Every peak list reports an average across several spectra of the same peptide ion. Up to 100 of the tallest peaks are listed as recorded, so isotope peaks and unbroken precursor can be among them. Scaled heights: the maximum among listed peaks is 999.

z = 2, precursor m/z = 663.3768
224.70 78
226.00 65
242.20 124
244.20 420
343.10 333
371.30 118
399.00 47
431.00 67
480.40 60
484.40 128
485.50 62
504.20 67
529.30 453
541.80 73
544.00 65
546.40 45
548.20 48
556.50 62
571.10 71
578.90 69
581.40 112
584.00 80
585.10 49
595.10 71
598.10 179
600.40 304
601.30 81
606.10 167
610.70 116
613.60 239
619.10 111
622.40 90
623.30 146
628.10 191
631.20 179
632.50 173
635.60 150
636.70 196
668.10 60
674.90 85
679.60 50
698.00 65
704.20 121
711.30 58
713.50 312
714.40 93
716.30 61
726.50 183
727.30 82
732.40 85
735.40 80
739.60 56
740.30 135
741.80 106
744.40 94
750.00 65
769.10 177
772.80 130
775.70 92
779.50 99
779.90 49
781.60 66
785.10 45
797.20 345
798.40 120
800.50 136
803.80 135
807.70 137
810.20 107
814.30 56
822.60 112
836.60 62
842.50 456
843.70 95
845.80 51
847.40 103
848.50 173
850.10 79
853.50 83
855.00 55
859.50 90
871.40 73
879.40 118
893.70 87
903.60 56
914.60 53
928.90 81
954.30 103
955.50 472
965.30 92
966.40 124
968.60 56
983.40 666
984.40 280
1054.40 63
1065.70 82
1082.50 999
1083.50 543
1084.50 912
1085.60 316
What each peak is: 242.20 b2 | 244.20 y2 | 343.10 y3 or a3 | 371.30 b3 | 484.40 b4 | 529.30 y4 | 600.40 y5 | 601.30 y5 isotope | 713.50 y6 | 714.40 y6 isotope | 726.50 b6 | 779.50 b7-H2O | 797.20 b7 | 842.50 y7 | 955.50 y8 | 966.40 b8-NH3 | 983.40 b8 | 984.40 b8 isotope | 1082.50 b9 | 1083.50 b9 isotope | 1084.50 y9 | 1085.60 y9 isotope
Suggested sequence: LQELELAWVPK - 99%
Share of listed intensity explained: 51%; Cleavages seen: 8 of 10; Protein's organism: Schizosaccharomyces pombe; Stretches of unproven order: L1-Q2, P10-K11

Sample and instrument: The sample analysed here came from Schizosaccharomyces pombe. Fragmentation | CID. The fragment scans are low resolution (about ±0.5 m/z).